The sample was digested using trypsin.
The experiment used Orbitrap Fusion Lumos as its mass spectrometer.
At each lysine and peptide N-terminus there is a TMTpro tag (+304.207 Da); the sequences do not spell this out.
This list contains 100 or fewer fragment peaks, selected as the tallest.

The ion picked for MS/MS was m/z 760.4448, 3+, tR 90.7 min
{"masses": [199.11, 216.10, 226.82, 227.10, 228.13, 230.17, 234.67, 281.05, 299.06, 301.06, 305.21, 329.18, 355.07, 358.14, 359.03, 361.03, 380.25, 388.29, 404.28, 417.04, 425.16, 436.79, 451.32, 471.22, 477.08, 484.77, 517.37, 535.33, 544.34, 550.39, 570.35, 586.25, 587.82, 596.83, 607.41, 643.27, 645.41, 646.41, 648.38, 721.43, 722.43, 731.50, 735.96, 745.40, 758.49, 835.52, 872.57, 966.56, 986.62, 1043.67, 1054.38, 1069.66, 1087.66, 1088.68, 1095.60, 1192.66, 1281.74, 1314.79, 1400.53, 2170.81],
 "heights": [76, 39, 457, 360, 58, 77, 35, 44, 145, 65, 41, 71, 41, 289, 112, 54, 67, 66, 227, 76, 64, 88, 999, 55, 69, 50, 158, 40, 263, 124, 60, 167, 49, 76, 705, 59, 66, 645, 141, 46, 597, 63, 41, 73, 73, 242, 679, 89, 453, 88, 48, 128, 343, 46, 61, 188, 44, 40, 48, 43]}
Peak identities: y1 451.32, y3 607.41, b5 872.57, b3 646.41, y4 722.43, b6 986.62, int(PE) 227.10, b7 1087.66, int(PEM) 358.14, y5 835.52, b1 404.28, y8 1192.66, int(PEMLN(+0.98)) 586.25, b2 517.37, b7-H2O 1069.66, y2 550.39, y6 966.56, y8++ 596.83, int(TP) 199.11, int(INT) 329.18, y7 1095.60, int(PEMLN(+0.98)G) 643.27, int(IN) 228.13, int(PEML) 471.22, y8-H2O++ 587.82, whole tag 305.21, int(NT) 216.10
ID: VLELINTPEMLN(+0.98)GVK
Estimated confidence: 0.99
Elemental formula: C90[13C]14H177N19[15N]4O30S | Calculated mass: 2278.3104 Da | Intensity explained: 72% | Backbone bonds with an ion: 13 of 14